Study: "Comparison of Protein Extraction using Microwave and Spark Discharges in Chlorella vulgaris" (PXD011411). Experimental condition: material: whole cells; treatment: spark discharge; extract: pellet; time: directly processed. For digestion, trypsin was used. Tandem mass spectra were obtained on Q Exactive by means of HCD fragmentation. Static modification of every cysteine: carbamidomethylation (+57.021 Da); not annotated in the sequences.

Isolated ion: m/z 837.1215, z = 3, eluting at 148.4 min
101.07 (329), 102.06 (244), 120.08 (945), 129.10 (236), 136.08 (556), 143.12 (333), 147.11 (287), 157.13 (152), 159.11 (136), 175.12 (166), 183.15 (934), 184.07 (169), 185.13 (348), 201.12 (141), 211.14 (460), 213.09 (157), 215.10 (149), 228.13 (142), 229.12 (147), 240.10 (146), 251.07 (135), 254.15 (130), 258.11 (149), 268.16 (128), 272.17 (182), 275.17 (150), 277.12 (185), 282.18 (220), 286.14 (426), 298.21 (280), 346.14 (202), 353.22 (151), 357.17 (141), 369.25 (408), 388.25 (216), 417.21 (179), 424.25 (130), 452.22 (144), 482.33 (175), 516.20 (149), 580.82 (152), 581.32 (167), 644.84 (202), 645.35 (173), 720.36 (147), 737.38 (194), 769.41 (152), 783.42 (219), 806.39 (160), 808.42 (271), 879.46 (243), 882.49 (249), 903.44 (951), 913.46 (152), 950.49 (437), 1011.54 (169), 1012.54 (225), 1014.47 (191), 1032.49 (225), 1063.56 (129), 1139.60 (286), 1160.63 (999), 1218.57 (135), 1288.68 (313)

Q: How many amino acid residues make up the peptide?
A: 24 residues.

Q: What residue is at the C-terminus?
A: Lysine, written K.

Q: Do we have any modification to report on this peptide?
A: No reportable modification.

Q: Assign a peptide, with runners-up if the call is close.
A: {"LALALGDEVEQPLPLAAAANELYK": 0.99}

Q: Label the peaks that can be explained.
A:
y1	147.11
y6	737.38
y7	808.42
y8	879.46
y9	950.49
y10	1063.56
y11	1160.63
y11²⁺	580.82
b2	185.13
b3	298.21
b4	369.25
b5	482.33
b8	783.42
b9	882.49
b10	1011.54
b11	1139.60
y1-H2O	129.10
y6-NH3	720.36
a2	157.13
PLA internal	282.18
PLAA internal	353.22
VEQ internal	357.17
PLAAA internal	424.25
imm(Q)	101.07
imm(E)	102.06
imm(Y)	136.08
y11²⁺+i	581.32
Apparently also in the isolation window: VDAVTGEIAGVFESVQPSDTDLGAK, 3+, precursor 835.75. Ions: b2 215.10, y3 275.17, b3 286.14, y4 388.25, y8 806.39, y9 903.44, b10 913.46